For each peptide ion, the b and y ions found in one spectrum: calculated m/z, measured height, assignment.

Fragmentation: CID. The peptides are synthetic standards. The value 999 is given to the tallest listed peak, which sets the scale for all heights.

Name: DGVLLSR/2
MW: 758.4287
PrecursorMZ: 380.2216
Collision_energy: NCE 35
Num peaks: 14
173.056 40 b2
175.119 150 y1
244.663 300 y4++
262.151 390 y2
272.124 400 b3
294.197 100 y5++
322.708 20 y6++
375.235 200 y3
385.208 100 b4
488.319 999 y4
498.292 170 b5
585.324 20 b6
587.388 70 y5
644.409 10 y6

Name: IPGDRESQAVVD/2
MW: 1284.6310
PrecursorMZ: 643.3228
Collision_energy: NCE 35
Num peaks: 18
233.113 82 y2
332.182 10 y3
383.193 20 b4
403.219 20 y4
442.217 20 b8++
477.736 184 b9++
527.270 999 b10++
539.294 20 b5
576.804 764 b11++
586.781 224 y11++
668.336 20 b6
755.368 10 b7
883.427 82 b8
903.453 31 y8
954.464 133 b9
1053.532 520 b10
1075.501 41 y10
1172.554 10 y11

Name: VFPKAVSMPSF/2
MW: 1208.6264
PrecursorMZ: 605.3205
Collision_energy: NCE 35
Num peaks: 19
247.144 130 b2
253.118 40 y2
350.171 639 y3
430.739 30 b8++
472.292 20 b4
479.265 50 b9++
481.212 90 y4
482.252 999 y9++
522.781 70 b10++
543.329 60 b5
555.786 50 y10++
568.244 170 y5
642.397 200 b6
667.312 20 y6
729.429 80 b7
738.349 30 y7
860.470 819 b8
963.497 599 y9
1044.555 30 b10

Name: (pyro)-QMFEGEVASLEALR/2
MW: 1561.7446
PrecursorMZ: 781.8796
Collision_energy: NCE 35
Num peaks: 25
288.203 90 y2
359.240 280 y3
390.148 90 b3
488.283 739 y4
519.191 210 b4
522.788 20 y10++
576.212 70 b5
587.309 60 y11++
601.367 280 y5
660.843 190 y12++
688.399 879 y6
705.255 539 b6
726.364 30 y13++
759.436 999 y7
804.323 470 b7
858.504 569 y8
875.360 639 b8
962.392 170 b9
987.547 60 y9
1044.568 230 y10
1075.476 70 b10
1173.611 30 y11
1204.519 170 b11
1275.556 150 b12
1388.640 180 b13

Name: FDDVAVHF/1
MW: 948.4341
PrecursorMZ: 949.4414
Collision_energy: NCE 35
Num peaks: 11
303.145 290 y2
378.130 30 b3
402.214 110 y3
473.251 80 y4
477.198 30 b4
548.235 90 b5
572.319 150 y5
647.304 150 b6
687.346 240 y6
784.362 999 b7
802.373 120 y7

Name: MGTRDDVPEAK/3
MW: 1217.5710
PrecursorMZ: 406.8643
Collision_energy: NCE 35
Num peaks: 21
147.113 10 y1
189.069 20 b2
218.150 230 y2
222.626 140 y4++
281.126 10 b5++
329.674 30 y6++
338.640 60 b6++
387.187 30 y7++
388.174 120 b7++
436.700 40 b8++
444.245 420 y4
446.218 30 b4
465.238 10 y8++
501.221 220 b9++
515.762 130 y9++
536.740 10 b10++
543.314 60 y5
544.273 999 y10++
658.341 30 y6
676.272 30 b6
775.340 110 b7

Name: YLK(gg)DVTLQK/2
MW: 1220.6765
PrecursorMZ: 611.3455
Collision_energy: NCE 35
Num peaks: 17
275.171 90 y2
277.155 150 b2
388.255 150 y3
473.272 999 y7++
474.263 10 b7++
489.303 430 y4
519.293 599 b3
529.814 410 y8++
588.372 250 y5
634.320 130 b4
703.398 829 y6
733.388 230 b5
834.436 130 b6
945.536 909 y7
947.520 180 b7
1058.620 20 y8
1075.578 240 b8

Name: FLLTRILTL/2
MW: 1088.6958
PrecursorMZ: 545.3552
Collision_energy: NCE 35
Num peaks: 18
233.150 869 y2
261.160 350 b2
346.234 60 y3
372.742 20 b6++
374.244 80 b3
415.279 120 y7++
429.284 50 b7++
459.318 50 y4
475.292 40 b4
479.808 290 b8++
615.419 80 y5
631.393 110 b5
716.466 280 y6
744.477 200 b6
829.551 779 y7
857.561 999 b7
942.635 20 y8
958.608 130 b8

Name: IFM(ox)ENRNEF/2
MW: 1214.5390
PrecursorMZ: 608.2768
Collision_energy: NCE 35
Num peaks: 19
261.160 120 b2
295.129 30 y2
404.683 10 y6++
408.195 100 b3
409.172 40 y3
461.216 110 b7++
478.201 170 y7++
525.737 999 b8++
537.238 60 b4
551.735 220 y8++
565.273 80 y4
651.281 30 b5
679.316 150 y5
807.382 100 b6
808.358 320 y6
921.425 150 b7
955.394 410 y7
1050.467 70 b8
1102.462 40 y8

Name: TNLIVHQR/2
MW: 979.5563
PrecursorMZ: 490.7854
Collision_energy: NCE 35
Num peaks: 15
175.119 40 y1
216.098 450 b2
270.156 20 y4++
303.178 200 y2
326.698 40 y5++
329.182 549 b3
383.240 360 y6++
440.236 629 y3
442.266 200 b4
539.305 999 y4
541.334 80 b5
652.389 689 y5
678.393 120 b6
765.473 300 y6
806.452 50 b7

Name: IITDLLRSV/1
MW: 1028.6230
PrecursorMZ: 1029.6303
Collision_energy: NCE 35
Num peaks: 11
361.219 20 y3
443.250 150 b4
474.303 30 y4
556.334 180 b5
587.388 999 y5
669.418 80 b6
702.414 60 y6
803.462 30 y7
825.519 450 b7
912.551 230 b8
916.546 20 y8

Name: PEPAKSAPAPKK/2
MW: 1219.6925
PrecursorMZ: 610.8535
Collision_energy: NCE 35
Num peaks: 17
227.103 70 b2
372.261 80 y3
395.193 20 b4
413.761 20 y8++
425.227 30 b9++
443.298 10 y4
497.806 999 y10++
523.287 30 b5
537.801 80 b11++
540.350 70 y5
562.327 40 y11++
681.357 40 b7
698.420 100 y7
826.515 40 y8
849.446 100 b9
994.604 310 y10
1074.594 30 b11

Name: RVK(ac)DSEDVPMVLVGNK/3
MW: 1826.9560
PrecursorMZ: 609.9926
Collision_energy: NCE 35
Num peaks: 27
256.177 10 b2
261.156 20 y2
318.177 90 y3
379.196 10 b6++
417.246 80 y4
426.282 20 b3
429.249 999 y8++
436.709 130 b7++
478.784 30 y9++
486.243 519 b8++
530.330 60 y5
534.770 50 b9++
536.297 20 y10++
541.309 20 b4
600.290 130 b10++
628.341 10 b5
629.398 50 y6
649.824 120 b11++
706.366 190 b12++
755.900 260 b13++
757.384 90 b6
760.439 40 y7
784.411 80 b14++
841.433 100 b15++
857.491 589 y8
872.411 220 b7
971.479 420 b8